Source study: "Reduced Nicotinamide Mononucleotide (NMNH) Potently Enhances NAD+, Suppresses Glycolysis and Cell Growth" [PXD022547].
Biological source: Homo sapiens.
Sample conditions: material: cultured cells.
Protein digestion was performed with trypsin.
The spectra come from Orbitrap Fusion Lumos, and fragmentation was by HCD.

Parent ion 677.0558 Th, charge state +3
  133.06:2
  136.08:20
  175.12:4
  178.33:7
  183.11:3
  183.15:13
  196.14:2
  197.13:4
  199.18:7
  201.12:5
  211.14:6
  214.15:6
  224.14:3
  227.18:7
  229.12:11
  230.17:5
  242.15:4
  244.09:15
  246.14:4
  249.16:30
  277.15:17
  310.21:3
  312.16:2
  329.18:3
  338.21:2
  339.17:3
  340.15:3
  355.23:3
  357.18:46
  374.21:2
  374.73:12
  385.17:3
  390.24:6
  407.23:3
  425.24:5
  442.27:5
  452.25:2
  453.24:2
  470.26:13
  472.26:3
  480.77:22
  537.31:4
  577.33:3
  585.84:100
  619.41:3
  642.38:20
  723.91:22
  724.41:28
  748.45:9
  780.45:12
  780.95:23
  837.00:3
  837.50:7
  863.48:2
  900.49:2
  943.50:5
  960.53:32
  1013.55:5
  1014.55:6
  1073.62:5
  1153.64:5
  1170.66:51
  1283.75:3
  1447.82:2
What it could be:
- LDQLIYIPLPDEK(tmt)SR 0.99
Modifications: a TMT 6/10/11-plex tag on K13
Chemical formula: C90[13C]4H154N21[15N]O27
Calculated mass: 2028.1458 Da
Error: -0.1 ppm
Bond coverage: 12 of 14
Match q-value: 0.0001
Order taken from the database: L1-D2, K13-S14
Fragment annotation: {"136.08": "Imm-Y", "175.12": "y1", "183.15": "int. IP-28", "199.18": "int. LI-28", "201.12": "a2", "211.14": "int. IP", "214.15": "int. QL-28", "227.18": "int. LI", "229.12": "b2", "230.17": "tag ion", "242.15": "int. QL", "244.09": "int. DQ", "249.16": "int. IY-28", "277.15": "int. IY", "310.21": "y3(2+)", "329.18": "a3", "339.17": "b3-18", "340.15": "b3-17", "355.23": "int. QLI", "357.18": "b3", "374.21": "int. YIP", "374.73": "y4(2+)", "390.24": "int. LIY", "442.27": "a4", "452.25": "b4-18", "453.24": "b4-17", "470.26": "b4", "472.26": "y6-17(2+)", "480.77": "y6(2+)", "537.31": "y7(2+)", "577.33": "y8-17(2+)", "585.84": "y8(2+)", "619.41": "y3", "642.38": "y9(2+)", "723.91": "y10(2+)", "724.41": "y10(2+) M+1", "748.45": "y4", "780.45": "y11(2+)", "837.00": "y12(2+)", "863.48": "y5", "943.50": "y6-17", "960.53": "y6", "1073.62": "y7", "1153.64": "y8-17", "1170.66": "y8", "1283.75": "y9"}